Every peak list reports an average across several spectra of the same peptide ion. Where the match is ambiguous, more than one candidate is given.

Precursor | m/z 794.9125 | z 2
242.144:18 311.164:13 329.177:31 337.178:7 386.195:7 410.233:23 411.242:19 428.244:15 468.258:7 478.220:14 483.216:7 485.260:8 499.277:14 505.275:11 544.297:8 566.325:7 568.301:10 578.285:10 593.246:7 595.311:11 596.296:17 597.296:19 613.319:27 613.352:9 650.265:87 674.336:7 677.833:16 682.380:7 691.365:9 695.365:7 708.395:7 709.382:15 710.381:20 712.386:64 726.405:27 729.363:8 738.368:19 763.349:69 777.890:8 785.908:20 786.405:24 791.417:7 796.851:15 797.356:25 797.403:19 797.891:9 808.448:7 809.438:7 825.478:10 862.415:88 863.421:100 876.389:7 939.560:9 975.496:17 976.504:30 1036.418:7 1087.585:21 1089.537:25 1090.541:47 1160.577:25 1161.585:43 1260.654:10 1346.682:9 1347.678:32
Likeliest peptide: IQSVAN[Deamidated]IVLGDSSER
Conf.: 99%
Molecular formula: C66H113N19O26
Monoisotopic mass: 1587.8104 Da
Cleavages seen: 11 of 14
Order taken from the database: S12-R15
Peak assignments: 478.220 is y4+; 593.246 is y5+; 650.265 is y6+; 763.349 is y7+; 862.415 is y8+; 975.496 is y9+; 1090.541 is y10+; 1161.585 is y11+; 1260.654 is y12+; 1347.678 is y13+; 674.336 is y13++; 738.368 is y14++; 242.144 is b2+; 329.177 is b3+; 428.244 is b4+; 499.277 is b5+; 939.560 is b9+; 729.363 is y14-H2O++; 311.164 is b3-H2O+; 410.233 is b4-H2O+; 596.296 is b6-H2O+; 597.296 is b6-NH3+; 709.382 is b7-H2O+; 710.381 is b7-NH3+; 808.448 is b8-H2O+; 809.438 is b8-NH3+; 785.908 is precursor-H2O++; 786.405 is precursor-NH3++; 386.195 is int QSVA

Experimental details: The sample is from Zea mays. Peptide fragmentation: CID.